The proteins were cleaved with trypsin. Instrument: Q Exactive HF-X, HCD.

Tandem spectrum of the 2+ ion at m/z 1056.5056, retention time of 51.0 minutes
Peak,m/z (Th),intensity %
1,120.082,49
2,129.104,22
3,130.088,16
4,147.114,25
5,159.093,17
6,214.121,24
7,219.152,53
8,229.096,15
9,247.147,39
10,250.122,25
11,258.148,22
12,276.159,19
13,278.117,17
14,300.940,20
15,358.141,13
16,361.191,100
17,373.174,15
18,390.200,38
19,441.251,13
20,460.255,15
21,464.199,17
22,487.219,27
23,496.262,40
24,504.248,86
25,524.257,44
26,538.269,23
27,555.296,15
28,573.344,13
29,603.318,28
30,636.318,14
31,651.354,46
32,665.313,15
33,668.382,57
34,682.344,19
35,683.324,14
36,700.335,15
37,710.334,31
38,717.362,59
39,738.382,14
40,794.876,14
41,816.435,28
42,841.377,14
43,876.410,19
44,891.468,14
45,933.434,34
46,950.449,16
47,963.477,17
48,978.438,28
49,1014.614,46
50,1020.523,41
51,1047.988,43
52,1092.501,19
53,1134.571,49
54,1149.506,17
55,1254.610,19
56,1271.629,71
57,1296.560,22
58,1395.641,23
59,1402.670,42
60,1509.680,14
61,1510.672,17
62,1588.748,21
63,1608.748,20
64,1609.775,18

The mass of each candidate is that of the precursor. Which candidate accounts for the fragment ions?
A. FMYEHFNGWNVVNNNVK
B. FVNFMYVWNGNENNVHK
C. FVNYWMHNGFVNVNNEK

FVNYWMHNGFVNVNNEK, candidate C.

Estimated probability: 99%
Peak identities:
147.114 y1
276.159 y2
390.200 y3
504.248 y4
603.318 y5
717.362 y6
816.435 y7
1020.523 y9
1134.571 y10
1271.629 y11
636.318 y11++
1402.670 y12
1588.748 y13
794.876 y13++
876.410 y14++
933.434 y15++
247.147 b2
361.191 b3
524.257 b4
710.334 b5
841.377 b6
978.438 b7
1149.506 b9
1296.560 b10
1395.641 b11
1509.680 b12
1608.748 b13
129.104 y1-H2O
130.088 y1-NH3
258.148 y2-H2O
373.174 y3-NH3
487.219 y4-NH3
700.335 y6-NH3
1254.610 y11-NH3
219.152 a2
496.262 a4
682.344 a5
950.449 a7
1047.988 parent-NH3++
214.121 int(VN)
229.096 int(NN)
250.122 int(NY-CO)
278.117 int(NY)
358.141 int(NNE)
464.199 int(NYW)
120.082 imm F
159.093 imm W
1510.672 b12 M+1